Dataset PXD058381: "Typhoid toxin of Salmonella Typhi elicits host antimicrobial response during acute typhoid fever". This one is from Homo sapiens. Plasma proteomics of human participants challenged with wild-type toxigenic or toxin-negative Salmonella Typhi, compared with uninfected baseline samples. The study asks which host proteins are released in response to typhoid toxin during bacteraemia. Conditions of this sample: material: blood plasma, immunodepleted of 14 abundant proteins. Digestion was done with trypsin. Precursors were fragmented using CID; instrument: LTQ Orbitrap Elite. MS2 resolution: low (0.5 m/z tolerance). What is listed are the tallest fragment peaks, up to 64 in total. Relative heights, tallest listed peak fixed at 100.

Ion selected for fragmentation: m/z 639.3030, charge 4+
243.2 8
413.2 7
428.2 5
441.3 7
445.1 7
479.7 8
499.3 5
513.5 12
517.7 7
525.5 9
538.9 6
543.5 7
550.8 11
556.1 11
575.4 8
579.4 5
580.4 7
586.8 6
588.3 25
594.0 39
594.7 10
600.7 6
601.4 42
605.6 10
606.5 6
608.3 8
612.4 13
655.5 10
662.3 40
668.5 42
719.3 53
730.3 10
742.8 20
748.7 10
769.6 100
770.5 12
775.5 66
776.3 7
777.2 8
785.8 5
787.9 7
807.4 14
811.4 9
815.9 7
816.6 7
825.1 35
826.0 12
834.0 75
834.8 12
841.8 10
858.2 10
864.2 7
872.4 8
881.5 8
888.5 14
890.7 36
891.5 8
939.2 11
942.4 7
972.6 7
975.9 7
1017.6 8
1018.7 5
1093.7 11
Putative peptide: (fo)-HYYIGIIETTWDYASDHGEKK, likely
Neutral mass: 2553.183 Da
Ions assigned: 513.5 (y13(3+)), 575.4 (y10(2+)), 580.4 (y5-H2O), 594.0 (y15(3+)), 601.4 (b10-H2O(2+)), 662.3 (b5), 668.5 (y11(2+)), 719.3 (y12(2+)), 742.8 (y19(3+)), 769.6 (y13(2+)), 775.5 (b6), 776.3 (b6 13C), 825.1 (y14-H2O(2+)), 834.0 (y14(2+)), 888.5 (b7), 890.7 (y15(2+)), 1017.6 (b8), 1018.7 (b8 13C)